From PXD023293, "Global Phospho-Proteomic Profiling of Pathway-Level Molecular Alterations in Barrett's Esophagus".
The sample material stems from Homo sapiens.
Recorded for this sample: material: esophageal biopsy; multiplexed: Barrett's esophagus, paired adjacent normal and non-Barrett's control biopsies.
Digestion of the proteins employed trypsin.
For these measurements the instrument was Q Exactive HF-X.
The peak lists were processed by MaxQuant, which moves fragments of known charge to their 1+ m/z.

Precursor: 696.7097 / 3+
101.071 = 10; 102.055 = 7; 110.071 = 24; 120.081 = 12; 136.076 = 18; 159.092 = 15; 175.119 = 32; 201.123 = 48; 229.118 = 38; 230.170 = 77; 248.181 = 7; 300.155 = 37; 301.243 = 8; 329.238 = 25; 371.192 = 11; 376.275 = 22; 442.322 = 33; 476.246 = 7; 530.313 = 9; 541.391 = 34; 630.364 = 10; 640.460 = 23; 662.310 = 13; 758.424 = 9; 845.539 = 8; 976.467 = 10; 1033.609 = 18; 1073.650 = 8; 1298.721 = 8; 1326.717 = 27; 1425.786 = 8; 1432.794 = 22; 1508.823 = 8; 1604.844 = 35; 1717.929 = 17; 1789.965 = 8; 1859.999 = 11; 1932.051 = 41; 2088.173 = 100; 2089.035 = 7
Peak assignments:
230.170 → tag ion
201.123 → a2
229.118 → b2
300.155 → b3
1604.844 → y13
175.119 → y1
1432.794 → y11
1717.929 → y14
662.310 → y6
371.192 → b4
1859.999 → y16
976.467 → y9
530.313 → int. GDK[TMT6plex]
102.055 → imm. E
476.246 → y4
Plausible peptides:
* DLAALGDK[TMT6plex]VNSLGETAER, probability 0.99
Modified residues: a TMT 6/10/11-plex tag on K8
Monoisotopic mass: 2087.1062 Da
Bond coverage: 9 of 17
Taxon: Homo sapiens